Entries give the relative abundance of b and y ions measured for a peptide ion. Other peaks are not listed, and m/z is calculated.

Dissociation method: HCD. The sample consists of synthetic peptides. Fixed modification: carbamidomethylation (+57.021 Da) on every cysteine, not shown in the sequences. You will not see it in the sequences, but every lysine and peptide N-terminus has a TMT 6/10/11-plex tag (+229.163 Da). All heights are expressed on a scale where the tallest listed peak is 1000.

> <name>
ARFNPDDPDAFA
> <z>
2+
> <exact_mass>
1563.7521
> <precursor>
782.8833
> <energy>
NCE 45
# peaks
237.123 : 190 [y2]; 301.207 : 210 [b1]; 457.308 : 190 [b2]; 465.753 : 780 [b6^2+]; 523.267 : 1000 [b7^2+]
571.793 : 40 [b8^2+]; 604.377 : 130 [b3]; 629.307 : 170 [b9^2+]; 718.420 : 120 [b4]; 930.500 : 220 [b6]
1045.526 : 260 [b7]; 1257.606 : 50 [b9]
END

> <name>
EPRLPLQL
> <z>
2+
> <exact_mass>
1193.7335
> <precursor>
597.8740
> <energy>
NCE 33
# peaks
260.160 : 207 [y2]; 359.213 : 1000 [b1]; 363.229 : 103 [b4^2+]; 411.755 : 34 [b5^2+]; 468.297 : 207 [b6^2+]
470.297 : 172 [y4]; 532.327 : 1000 [b7^2+]; 583.381 : 69 [y5]; 612.367 : 103 [b3]; 725.451 : 69 [b4]
836.535 : 828 [y7]; 935.588 : 69 [b6]
END

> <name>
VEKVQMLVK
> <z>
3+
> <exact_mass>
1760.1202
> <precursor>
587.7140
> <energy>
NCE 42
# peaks
329.239 : 322 [b1]; 376.276 : 1000 [y1]; 408.273 : 155 [b3^2+]; 457.807 : 190 [b4^2+]; 458.281 : 190 [b2]
475.344 : 310 [y2]; 521.837 : 512 [b5^2+]; 643.899 : 250 [b7^2+]; 652.430 : 143 [y7^2+]; 693.433 : 83 [b8^2+]
716.952 : 71 [y8^2+]; 719.469 : 214 [y4]; 815.539 : 60 [b3]; 847.527 : 167 [y5]; 946.596 : 143 [y6]
1286.791 : 71 [b7]
END

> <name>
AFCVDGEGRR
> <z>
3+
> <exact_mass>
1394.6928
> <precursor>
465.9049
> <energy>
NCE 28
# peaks
175.119 : 50 [y1]; 194.624 : 120 [y3^2+]; 259.146 : 10 [y4^2+]; 287.656 : 1000 [y5^2+]; 301.207 : 20 [b1]
345.170 : 20 [y6^2+]; 388.242 : 20 [y3]; 448.276 : 40 [b2]; 548.254 : 10 [y9^2+]; 574.306 : 20 [y5]
608.306 : 60 [b3]; 611.298 : 40 [b9^2+]; 689.333 : 10 [y6]; 707.375 : 10 [b4]; 822.402 : 140 [b5]
1008.466 : 10 [b7]
END

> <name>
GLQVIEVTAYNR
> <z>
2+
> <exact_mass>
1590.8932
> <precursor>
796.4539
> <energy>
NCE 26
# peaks
175.119 : 780 [y1]; 287.192 : 470 [b1]; 400.276 : 900 [b2]; 452.225 : 140 [y3]; 523.262 : 150 [y4]
528.334 : 840 [b3]; 624.310 : 310 [y5]; 627.403 : 1000 [b4]; 723.378 : 780 [y6]; 740.487 : 650 [b5]
852.421 : 610 [y7]; 869.529 : 980 [b6]; 965.505 : 830 [y8]; 968.598 : 600 [b7]; 1064.573 : 450 [y9]
1069.646 : 290 [b8]; 1140.683 : 340 [b9]; 1192.632 : 550 [y10]; 1303.746 : 170 [b10]; 1305.716 : 240 [y11]
1417.789 : 380 [b11]
END

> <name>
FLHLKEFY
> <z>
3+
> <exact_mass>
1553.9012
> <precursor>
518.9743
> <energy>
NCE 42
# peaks
182.081 : 60 [y1]; 314.194 : 430 [b3^2+]; 329.150 : 20 [y2]; 370.736 : 50 [b4^2+]; 377.239 : 550 [b1]
490.323 : 1000 [b2]; 549.365 : 50 [b5^2+]; 613.887 : 20 [b6^2+]; 627.382 : 270 [b3]; 740.466 : 20 [b4]
815.450 : 60 [y4]; 928.534 : 30 [y5]
END